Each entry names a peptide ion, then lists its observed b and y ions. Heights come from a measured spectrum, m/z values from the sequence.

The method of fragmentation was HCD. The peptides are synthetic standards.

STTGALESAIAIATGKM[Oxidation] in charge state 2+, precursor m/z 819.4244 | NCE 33
166.053	18 "y1"
189.087	12 "b2"
294.148	20 "y2"
347.156	9 "b4"
351.170	48 "y3"
418.193	25 "b5"
452.217	64 "y4"
523.254	100 "y5"
531.277	12 "b6"
636.339	37 "y6"
660.320	8 "b7"
707.376	54 "y7"
725.385	4 "y15^2"
747.352	3 "b8"
818.389	7 "b9"
820.460	30 "y8"
891.497	19 "y9"
931.473	4 "b10"
978.529	47 "y10"
1002.510	6 "b11"
1107.571	46 "y11"
1220.656	28 "y12"
1291.693	7 "y13"
1348.714	11 "y14"
1449.762	2 "y15"

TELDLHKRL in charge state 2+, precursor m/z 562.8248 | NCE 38
132.102	4 "y1"
231.098	94 "b2"
277.182	25 "y4^2"
288.203	19 "y2"
333.724	14 "y5^2"
344.182	4 "b3"
391.238	24 "y6^2"
416.298	33 "y3"
447.780	30 "y7^2"
459.209	12 "b4"
497.277	7 "b8^2"
512.301	6 "y8^2"
553.357	71 "y4"
666.441	71 "y5"
781.468	100 "y6"
894.552	81 "y7"
1023.595	10 "y8"

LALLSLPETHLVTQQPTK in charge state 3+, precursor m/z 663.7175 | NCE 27
147.113	6 "y1"
185.128	38 "b2"
298.213	42 "b3"
345.213	8 "y3"
411.297	4 "b4"
498.329	5 "b5"
576.822	4 "y10^2"
601.330	3 "y5"
689.870	93 "y12^2"
702.378	8 "y6"
746.412	23 "y13^2"
789.928	100 "y14^2"
801.446	7 "y7"
846.470	63 "y15^2"
903.012	42 "y16^2"
914.531	5 "y8"
938.531	13 "y17^2"
1378.733	5 "y12"

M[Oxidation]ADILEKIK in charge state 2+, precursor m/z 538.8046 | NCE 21
147.113	55 "y1"
219.080	77 "b2"
260.197	18 "y2"
334.107	64 "b3"
388.292	45 "y3"
429.768	8 "y7^2"
447.191	50 "b4"
517.334	35 "y4"
560.275	24 "b5"
630.419	83 "y5"
689.317	37 "b6"
743.503	75 "y6"
817.412	9 "b7"
858.529	100 "y7"
929.567	23 "y8"
930.496	71 "b8"

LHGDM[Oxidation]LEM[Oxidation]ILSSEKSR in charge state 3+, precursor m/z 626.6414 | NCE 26
175.119	5 "y1"
251.150	51 "b2"
347.180	7 "y6^2"
390.246	6 "y3"
403.722	14 "y7^2"
406.684	4 "b7^2"
480.202	29 "b8^2"
536.744	4 "b9^2"
570.234	4 "b5"
606.321	17 "y5"
693.353	73 "y6"
806.437	42 "y7"
812.361	7 "b7"
814.387	100 "y14^2"
919.521	15 "y8"
959.396	17 "b8"
1072.480	19 "b9"

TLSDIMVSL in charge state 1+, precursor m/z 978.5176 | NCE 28
215.139	24 "b2"
219.134	17 "y2"
302.171	9 "b3"
417.198	100 "b4"
449.243	7 "y4"
661.323	66 "b6"
760.391	37 "b7"
847.423	9 "b8"

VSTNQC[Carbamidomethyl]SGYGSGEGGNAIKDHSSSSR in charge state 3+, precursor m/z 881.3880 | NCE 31
175.119	3 "y1"
187.108	9 "b2"
402.198	10 "b4"
436.215	6 "y4"
452.218	8 "y8^2"
523.247	15 "y5"
530.257	18 "b5"
544.278	7 "y10^2"
601.300	4 "y11^2"
629.810	7 "y12^2"
658.321	22 "y13^2"
660.306	38 "y6"
690.288	4 "b6"
751.353	20 "y15^2"
775.333	24 "y7"
794.869	23 "y16^2"
823.380	100 "y17^2"
903.428	24 "y8"
904.912	32 "y18^2"
933.422	67 "y19^2"
934.416	22 "b19^2"
976.938	88 "y20^2"
1016.512	8 "y9"
1056.954	88 "y21^2"
1087.549	6 "y10"
1120.983	18 "y22^2"
1178.004	16 "y23^2"
1228.528	9 "y24^2"
1272.044	6 "y25^2"
1315.635	6 "y13"

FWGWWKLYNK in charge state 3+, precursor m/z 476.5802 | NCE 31
147.113	35 "y1"
261.156	29 "y2"
333.203	4 "y5^2"
334.155	23 "b2"
391.176	5 "b3"
424.219	30 "y3"
426.242	17 "y6^2"
519.282	15 "y7^2"
537.303	42 "y4"
547.793	100 "y8^2"
640.832	54 "y9^2"
665.398	40 "y5"
851.477	55 "y6"
1037.557	4 "y7"
1094.578	16 "y8"

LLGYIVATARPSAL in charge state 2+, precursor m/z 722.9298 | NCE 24
132.102	1 "y1"
203.139	1 "y2"
227.175	26 "b2"
284.197	19 "b3"
290.171	1 "y3"
387.224	36 "y4"
447.260	53 "b4"
499.803	1 "y10^2"
529.821	3 "b10^2"
543.325	15 "y5"
560.344	30 "b5"
578.348	1 "b11^2"
581.335	1 "y11^2"
609.846	1 "y12^2"
614.362	24 "y6"
621.864	1 "b12^2"
657.382	4 "b13^2"
659.413	19 "b6"
666.388	3 "y13^2"
715.410	46 "y7"
730.450	10 "b7"
786.447	79 "y8"
831.497	4 "b8"
885.515	100 "y9"
902.535	2 "b9"
998.599	51 "y10"
1058.636	31 "b10"
1161.663	6 "y11"
1218.684	36 "y12"
1242.720	1 "b12"
1313.758	1 "b13"
1331.768	1 "y13"

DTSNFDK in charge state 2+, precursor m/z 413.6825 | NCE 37
147.113	87 "y1"
217.082	13 "b2"
262.140	100 "y2"
409.208	64 "y3"
523.251	23 "y4"
610.283	48 "y5"

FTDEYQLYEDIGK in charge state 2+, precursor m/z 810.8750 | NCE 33
147.113	31 "y1"
204.134	100 "y2"
249.123	48 "b2"
317.218	65 "y3"
364.150	46 "b3"
432.245	66 "y4"
493.193	28 "b4"
561.288	59 "y5"
656.256	9 "b5"
724.351	92 "y6"
784.315	7 "b6"
837.435	74 "y7"
897.399	5 "b7"
965.494	31 "y8"
1128.557	44 "y9"
1257.600	13 "y10"
1372.627	36 "y11"
1473.674	8 "y12"

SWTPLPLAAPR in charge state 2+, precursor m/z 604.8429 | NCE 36
175.119	2 "y1"
272.172	5 "y2"
274.119	36 "b2"
312.695	22 "y6^2"
343.209	3 "y3"
369.237	2 "y7^2"
375.166	4 "b3"
414.246	11 "y4"
417.763	1 "y8^2"
468.287	1 "y9^2"
527.330	6 "y5"
624.383	76 "y6"
737.467	11 "y7"
834.520	100 "y8"
935.567	24 "y9"

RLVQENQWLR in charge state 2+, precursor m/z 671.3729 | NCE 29
175.119	100 "y1"
270.192	5 "b2"
369.261	7 "b3"
370.706	8 "b6^2"
434.735	7 "b7^2"
497.319	6 "b4"
527.775	21 "b8^2"
626.362	25 "b5"
716.384	31 "y5"
740.405	11 "b6"
845.426	11 "y6"
868.464	53 "b7"
973.485	12 "y7"
1054.543	50 "b8"
1072.553	21 "y8"
1167.627	61 "b9"
1185.637	56 "y9"